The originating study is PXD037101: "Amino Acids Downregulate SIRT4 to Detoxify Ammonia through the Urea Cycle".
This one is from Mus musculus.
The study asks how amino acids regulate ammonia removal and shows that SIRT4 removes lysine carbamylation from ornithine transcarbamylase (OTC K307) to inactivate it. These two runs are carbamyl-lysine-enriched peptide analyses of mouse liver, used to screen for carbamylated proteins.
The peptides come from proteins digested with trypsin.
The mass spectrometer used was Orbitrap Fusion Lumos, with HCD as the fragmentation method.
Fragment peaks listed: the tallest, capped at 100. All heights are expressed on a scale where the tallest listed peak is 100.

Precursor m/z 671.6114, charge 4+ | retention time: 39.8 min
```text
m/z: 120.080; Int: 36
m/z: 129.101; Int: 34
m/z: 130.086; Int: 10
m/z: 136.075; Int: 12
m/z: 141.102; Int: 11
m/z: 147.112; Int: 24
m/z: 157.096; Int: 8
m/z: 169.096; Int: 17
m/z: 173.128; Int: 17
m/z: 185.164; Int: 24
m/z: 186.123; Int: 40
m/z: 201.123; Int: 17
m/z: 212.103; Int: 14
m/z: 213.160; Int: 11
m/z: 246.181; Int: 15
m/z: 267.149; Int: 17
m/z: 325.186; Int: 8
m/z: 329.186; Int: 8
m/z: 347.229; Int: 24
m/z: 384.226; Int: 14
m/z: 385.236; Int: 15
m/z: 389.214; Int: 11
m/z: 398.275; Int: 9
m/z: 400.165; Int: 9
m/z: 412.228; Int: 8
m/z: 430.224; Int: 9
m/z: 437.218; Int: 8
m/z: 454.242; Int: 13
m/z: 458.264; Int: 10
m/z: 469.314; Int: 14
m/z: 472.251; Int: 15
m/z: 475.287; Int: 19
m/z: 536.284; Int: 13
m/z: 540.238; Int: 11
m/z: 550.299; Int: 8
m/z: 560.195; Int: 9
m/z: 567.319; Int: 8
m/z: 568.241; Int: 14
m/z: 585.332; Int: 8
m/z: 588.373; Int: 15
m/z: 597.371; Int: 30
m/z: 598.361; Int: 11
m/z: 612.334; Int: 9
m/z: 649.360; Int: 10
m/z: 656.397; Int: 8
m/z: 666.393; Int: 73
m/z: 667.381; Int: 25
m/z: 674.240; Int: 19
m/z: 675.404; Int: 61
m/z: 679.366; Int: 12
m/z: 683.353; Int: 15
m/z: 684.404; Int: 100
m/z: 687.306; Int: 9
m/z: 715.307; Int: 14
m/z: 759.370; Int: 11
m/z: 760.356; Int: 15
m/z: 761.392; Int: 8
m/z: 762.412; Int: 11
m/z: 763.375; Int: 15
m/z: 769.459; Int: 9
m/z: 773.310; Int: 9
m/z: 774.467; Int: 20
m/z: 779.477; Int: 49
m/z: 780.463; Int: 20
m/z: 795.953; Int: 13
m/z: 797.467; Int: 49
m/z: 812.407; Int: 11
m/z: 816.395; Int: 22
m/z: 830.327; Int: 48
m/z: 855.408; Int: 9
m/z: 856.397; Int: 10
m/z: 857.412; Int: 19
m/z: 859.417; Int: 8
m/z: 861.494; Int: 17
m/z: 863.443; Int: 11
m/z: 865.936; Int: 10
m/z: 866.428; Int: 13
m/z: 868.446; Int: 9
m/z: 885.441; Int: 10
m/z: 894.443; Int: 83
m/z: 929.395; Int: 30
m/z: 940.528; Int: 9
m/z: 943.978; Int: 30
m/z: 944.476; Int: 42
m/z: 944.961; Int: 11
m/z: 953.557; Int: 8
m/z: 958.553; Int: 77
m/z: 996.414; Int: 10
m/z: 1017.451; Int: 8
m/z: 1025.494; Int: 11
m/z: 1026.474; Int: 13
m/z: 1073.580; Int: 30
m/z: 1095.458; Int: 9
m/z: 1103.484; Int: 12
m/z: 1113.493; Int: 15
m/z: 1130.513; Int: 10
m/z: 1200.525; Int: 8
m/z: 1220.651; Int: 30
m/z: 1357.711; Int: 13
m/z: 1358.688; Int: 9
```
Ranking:
#1 LVK(cam)AGASIVGVNC(cam)HFDPSVSLQTVK (prob. 0.85)
#2 (cam)-LVKAGASIVGVNC(cam)HFDPSVSLQTVK (prob. 0.05)
Modifications: carbamidomethylation on K3 and carbamidomethylation on C13; Molecular formula: C118H195N33O36S; Calculated mass: 2682.4163 Da; Mass error: +0.1 ppm; Backbone bonds with an ion: 22 of 24; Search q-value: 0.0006; Protein: Betaine--homocysteine S-methyltransferase 1 (Bhmt, O35490); Taxon: Mus musculus; Precursor neutral mass: 2682.416 Da; Order not fixed by the main ion series: L1-V2, G5-A6
Fragment matches (first sequence): 147.112 y1, 246.181 y2, 347.229 y3, 475.287 y4, 588.373 y5, 675.404 y6, 774.467 y7, 861.494 y8, 958.553 y9, 1073.580 y10, 1220.651 y11, 1357.711 y12, 679.366 y12^2+, 759.370 y13^2+, 816.395 y14^2+, 865.936 y15^2+, 894.443 y16^2+, 943.978 y17^2+, 213.160 b2, 398.275 b3, 469.314 b4, 597.371 b6, 684.404 b7, 863.443 b16^2+, 129.101 y1-18, 130.086 y1-17, 458.264 y4-17, 857.412 y15-17^2+, 885.441 y16-18^2+, 666.393 b7-18, 667.381 b7-17, 779.477 b8-18, 780.463 b8-17, 185.164 a2, 157.096 int. VG, 173.128 int. SI-28, 201.123 int. SI, 560.195 int. C(cam)HFD, 612.334 int. PSVSLQ, 120.080 F immonium, 944.476 y17^2+ iso1